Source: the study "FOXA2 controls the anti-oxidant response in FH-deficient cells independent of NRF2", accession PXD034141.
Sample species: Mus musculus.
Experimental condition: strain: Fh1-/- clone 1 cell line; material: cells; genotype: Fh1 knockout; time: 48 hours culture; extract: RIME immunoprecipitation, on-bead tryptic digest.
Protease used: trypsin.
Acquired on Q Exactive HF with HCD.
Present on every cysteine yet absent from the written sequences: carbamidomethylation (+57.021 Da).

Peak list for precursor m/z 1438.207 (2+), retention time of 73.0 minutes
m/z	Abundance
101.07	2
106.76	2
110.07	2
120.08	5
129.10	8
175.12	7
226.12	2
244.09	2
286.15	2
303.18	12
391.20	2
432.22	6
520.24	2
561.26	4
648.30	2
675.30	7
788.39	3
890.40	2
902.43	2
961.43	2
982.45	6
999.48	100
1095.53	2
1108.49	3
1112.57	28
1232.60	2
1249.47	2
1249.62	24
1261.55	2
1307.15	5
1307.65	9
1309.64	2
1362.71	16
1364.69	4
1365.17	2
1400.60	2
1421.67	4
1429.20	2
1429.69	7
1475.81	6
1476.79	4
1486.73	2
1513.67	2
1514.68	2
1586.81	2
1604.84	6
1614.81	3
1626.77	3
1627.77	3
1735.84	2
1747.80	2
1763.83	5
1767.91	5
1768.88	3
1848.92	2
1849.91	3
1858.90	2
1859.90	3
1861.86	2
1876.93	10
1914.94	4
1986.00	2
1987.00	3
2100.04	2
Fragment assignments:
175.12 → y1 +R
303.18 → y2 +Q
432.22 → y3 +E
561.26 → y4 +E
675.30 → y5 +N
788.39 → y6 +L
902.43 → y7 +N
999.48 → y8 +P
1112.57 → y9 +L
1249.62 → y10 +H
1362.71 → y11 +L
1604.84 → y13 +EI
1767.91 → y14 +Y
1986.00 → y16 +AF
2100.04 → y17 +N
1307.15 → y21^2
391.20 → b3 +FN[Deamidated]K
520.24 → b4 +E
648.30 → b5 +Q
890.40 → b7 +QN
961.43 → b8 +A
1108.49 → b9 +F
1400.60 → b11 +YE
1626.77 → b13 +IL
1763.83 → b14 +H
1876.93 → b15 +L
286.15 → y2-NH3
982.45 → y8-NH3
1095.53 → y9-NH3
1232.60 → y10-NH3
1858.90 → b15-H2O
1859.90 → b15-NH3
1735.84 → a14
1848.92 → a15
1429.20 → precursor-H2O^2
1429.69 → precursor-NH3^2
244.09 → int NE
101.07 → Imm-Q
110.07 → Imm-H
120.08 → Imm-F
1307.65 → y21^2 13C
1627.77 → b13 13C
1849.91 → a15 13C
1987.00 → y16 13C
Best hit: FN[Deamidated]KEQQNAFYEILHLPNLNEEQR - probable, 95%
Bonds covered: 21 of 22
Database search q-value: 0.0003
Organism: Staphylococcus aureus
Precursor neutral mass: 2874.399 Da
Residues the ladder does not order: F1-N2